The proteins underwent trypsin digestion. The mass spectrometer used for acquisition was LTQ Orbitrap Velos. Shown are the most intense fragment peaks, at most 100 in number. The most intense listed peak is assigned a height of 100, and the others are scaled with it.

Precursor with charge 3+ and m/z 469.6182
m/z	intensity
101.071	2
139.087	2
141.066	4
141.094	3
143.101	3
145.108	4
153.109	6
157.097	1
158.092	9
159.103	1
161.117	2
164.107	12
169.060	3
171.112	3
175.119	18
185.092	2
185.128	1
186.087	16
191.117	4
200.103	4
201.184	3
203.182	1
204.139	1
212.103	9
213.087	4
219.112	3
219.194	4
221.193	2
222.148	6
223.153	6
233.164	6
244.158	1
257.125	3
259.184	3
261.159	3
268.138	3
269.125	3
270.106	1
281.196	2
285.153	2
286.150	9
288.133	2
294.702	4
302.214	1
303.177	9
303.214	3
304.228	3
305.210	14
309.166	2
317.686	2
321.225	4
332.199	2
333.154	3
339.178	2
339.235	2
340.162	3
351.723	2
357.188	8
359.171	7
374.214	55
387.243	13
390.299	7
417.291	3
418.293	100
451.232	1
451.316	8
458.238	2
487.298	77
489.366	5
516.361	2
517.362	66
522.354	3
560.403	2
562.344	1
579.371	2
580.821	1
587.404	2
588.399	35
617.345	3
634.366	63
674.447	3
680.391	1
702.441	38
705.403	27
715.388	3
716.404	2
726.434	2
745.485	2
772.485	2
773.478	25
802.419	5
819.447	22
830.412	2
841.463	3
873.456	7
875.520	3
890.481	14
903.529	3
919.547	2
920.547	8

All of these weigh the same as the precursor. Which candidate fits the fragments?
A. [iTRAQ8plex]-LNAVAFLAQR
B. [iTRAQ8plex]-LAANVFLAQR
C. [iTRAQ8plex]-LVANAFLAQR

Option C: [iTRAQ8plex]-LVANAFLAQR. b and y ion matches: 12 for A, 9 for B and 15 for C.

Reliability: 99%
Marked peaks: 175.119 y1; 303.177 y2; 374.214 y3; 487.298 y4; 634.366 y5; 317.686 y5 2+; 705.403 y6; 819.447 y7; 890.481 y8; 418.293 b1; 517.362 b2; 588.399 b3; 702.441 b4; 773.478 b5; 920.547 b6; 158.092 y1-NH3; 286.150 y2-NH3; 357.188 y3-NH3; 617.345 y5-NH3; 802.419 y7-NH3; 873.456 y8-NH3; 903.529 b6-NH3; 390.299 a1; 489.366 a2; 560.403 a3; 674.447 a4; 745.485 a5; 171.112 int(VA); 185.128 int(LA); 186.087 int(AN); 191.117 int(AF-CO); 200.103 int(AQ); 219.112 int(AF); 233.164 int(FL-CO); 257.125 int(ANA); 261.159 int(FL); 285.153 int(VAN); 333.154 int(NAF); 101.071 immonium Q; 305.210 tag ion